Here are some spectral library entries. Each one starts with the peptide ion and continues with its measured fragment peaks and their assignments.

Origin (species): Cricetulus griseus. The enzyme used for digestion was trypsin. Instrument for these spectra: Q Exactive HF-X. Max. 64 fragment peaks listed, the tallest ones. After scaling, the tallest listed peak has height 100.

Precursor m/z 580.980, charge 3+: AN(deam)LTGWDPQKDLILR
1097.634: 18 y9; 998.303: 11;
982.603: 88 y8; 885.557: 10 y7;
835.454: 14 y14(2+); 809.408: 9;
778.438: 15 y13(2+) 13C; 777.934: 12 y13(2+);
757.491: 25 y6; 756.261: 21;
755.271: 29; 749.377: 15;
741.314: 9 b7-H2O; 737.253: 9;
726.386: 8; 721.394: 82 y12(2+);
670.871: 67 y11(2+); 652.206: 28;
651.217: 20; 642.361: 9 y10(2+);
629.393: 21 y5; 566.171: 9;
549.320: 17 y9(2+); 514.372: 24 y4;
491.806: 100 y8(2+); 478.741: 21;
477.223: 11; 477.000: 12;
474.297: 14; 460.183: 17 internal-TGWD;
449.226: 20; 405.204: 53;
383.189: 9 b4-H2O; 349.139: 9;
302.113: 9 internal-WD; 300.156: 14 b3;
288.202: 12 y2; 287.140: 29;
254.148: 10; 244.108: 11 internal-GW;
231.078: 77; 226.119: 17 internal-PQ;
215.139: 16 internal-LT; 201.124: 14;
187.145: 11 internal-LT-CO; 187.072: 22 b2;
185.129: 11; 175.119: 28 y1;
175.016: 17; 174.148: 10;
172.133: 12; 169.169: 14;
167.056: 10; 159.092: 33 immonium W;
159.077: 22 a2; 157.134: 11;
141.066: 26; 139.075: 10;
136.076: 14; 133.086: 28;
130.065: 11; 129.103: 18;
123.081: 10; 120.081: 38
Confidence: near certain

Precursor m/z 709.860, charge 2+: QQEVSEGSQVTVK
1162.594: 28 y11; 1155.525: 6 b11-H2O;
1054.476: 7 b10-H2O; 1034.551: 11;
1033.562: 26 y10; 1016.496: 6;
955.410: 12 b9-H2O; 934.485: 100 y9;
916.471: 7 y9-H2O; 847.446: 19 y8;
770.363: 8; 718.410: 53 y7;
700.855: 91 prec-H2O(2+); 692.841: 6;
692.349: 22; 691.316: 6;
689.312: 6; 684.294: 6;
683.316: 7; 665.298: 8;
588.257: 7; 537.230: 9;
489.194: 6; 469.209: 9;
468.212: 12 b4-NH3; 467.222: 17 b4-H2O;
446.296: 10 y4; 440.213: 12;
405.175: 7; 386.167: 10 b3;
369.140: 87 b3-NH3; 368.157: 19 b3-H2O;
352.112: 17; 347.229: 23 y3;
341.146: 10; 330.058: 12;
312.047: 13; 298.140: 7;
260.198: 6; 257.125: 21 b2;
246.181: 11 y2; 240.098: 75 b2-NH3;
239.115: 24 b2-H2O; 217.082: 6 internal-SE;
212.987: 6; 212.103: 12;
211.119: 6; 201.123: 10 internal-VT;
183.113: 6 internal-VT-H2O; 175.119: 12;
152.057: 34; 148.060: 8;
147.113: 25 y1; 146.092: 15;
136.072: 7; 136.062: 30;
133.043: 7; 130.087: 10 y1-NH3;
129.102: 27 y1-H2O; 129.066: 13;
112.051: 14; 110.071: 6;
102.055: 11 immonium E; 101.071: 16 a1
Confidence: near certain

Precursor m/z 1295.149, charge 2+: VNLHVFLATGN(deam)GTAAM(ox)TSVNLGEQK
2127.052: 13; 2063.065: 10;
2027.977: 34; 2026.991: 10 y20;
2016.987: 9; 1963.980: 28;
1963.007: 10; 1880.910: 16;
1816.905: 13; 1768.809: 17;
1767.832: 28; 1766.853: 13;
1703.819: 22; 1702.832: 11 y18-CH4SO;
1696.788: 24; 1695.790: 12 y17;
1632.789: 18 y17-CH4SO 13C; 1631.793: 12 y17-CH4SO;
1595.734: 21; 1594.757: 11 y16;
1531.731: 15; 1530.762: 10;
1468.756: 12 b15 13C; 1467.752: 9 b15;
1423.690: 26 y14 13C; 1422.697: 16 y14;
1359.682: 15 y14-CH4SO 13C; 1358.686: 13 y14-CH4SO;
1287.142: 14; 1286.658: 15 prec-NH3(2+);
1263.661: 30; 1254.639: 9;
1194.589: 10 y11 13C; 1193.587: 9 y11;
1167.618: 20 b11; 1132.553: 9;
1123.544: 9 y22-NH3(2+); 1058.552: 8 y10-CH4SO;
995.570: 13 b9; 977.551: 12 b9-H2O;
976.506: 14; 975.516: 12 y9;
894.522: 33 b8; 874.471: 15 y8;
823.484: 46 b7; 795.479: 13;
787.439: 11 y7; 724.414: 9;
710.399: 52 b6; 689.354: 43;
688.362: 42 y6; 682.406: 10 a6;
671.339: 10 y6-NH3; 574.320: 38 y5;
563.330: 100 b5; 535.337: 28 a5;
464.262: 87 b4; 461.236: 41 y4;
436.267: 33 a4; 275.171: 15 y2;
258.144: 13 y2-NH3; 257.162: 10 y2-H2O;
237.135: 11 internal-HV; 214.119: 8 b2
Confidence: near certain